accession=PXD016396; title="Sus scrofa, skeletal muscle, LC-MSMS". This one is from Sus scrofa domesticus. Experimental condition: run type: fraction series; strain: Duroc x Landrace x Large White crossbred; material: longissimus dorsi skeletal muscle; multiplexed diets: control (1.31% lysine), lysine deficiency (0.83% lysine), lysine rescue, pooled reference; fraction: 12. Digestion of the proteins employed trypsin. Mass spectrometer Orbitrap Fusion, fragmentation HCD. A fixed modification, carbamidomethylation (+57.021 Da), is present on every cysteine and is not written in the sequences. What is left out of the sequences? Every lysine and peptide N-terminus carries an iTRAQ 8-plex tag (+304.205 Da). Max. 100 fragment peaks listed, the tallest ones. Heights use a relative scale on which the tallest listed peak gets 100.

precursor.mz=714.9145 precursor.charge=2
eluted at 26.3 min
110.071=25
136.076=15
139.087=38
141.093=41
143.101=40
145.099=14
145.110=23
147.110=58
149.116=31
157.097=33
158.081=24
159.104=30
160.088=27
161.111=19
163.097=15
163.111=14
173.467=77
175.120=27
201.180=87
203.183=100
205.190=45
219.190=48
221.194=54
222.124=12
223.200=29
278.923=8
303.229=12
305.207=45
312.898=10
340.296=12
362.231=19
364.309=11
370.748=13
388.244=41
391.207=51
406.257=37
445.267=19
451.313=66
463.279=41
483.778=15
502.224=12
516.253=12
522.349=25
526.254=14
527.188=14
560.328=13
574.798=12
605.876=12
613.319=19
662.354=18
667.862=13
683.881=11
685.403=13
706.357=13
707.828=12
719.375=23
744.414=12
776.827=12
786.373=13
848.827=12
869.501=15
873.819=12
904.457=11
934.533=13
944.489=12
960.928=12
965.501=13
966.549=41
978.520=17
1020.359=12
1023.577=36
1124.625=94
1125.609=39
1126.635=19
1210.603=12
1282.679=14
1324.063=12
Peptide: TGPPSYAK
Conf.: 0.98
Formula: C51[13C]14H105N15[15N]2O18; Precursor mass error: -6.3 ppm; Bonds covered: 6 of 7; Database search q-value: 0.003
Peak annotations: {"451.313": "y1", "522.349": "y2", "685.403": "y3", "869.501": "y5", "966.549": "y6", "483.778": "y6^2", "1023.577": "y7", "406.257": "b1", "463.279": "b2", "560.328": "b3", "744.414": "b5", "978.520": "b7", "445.267": "b2-18", "136.076": "Y immonium"}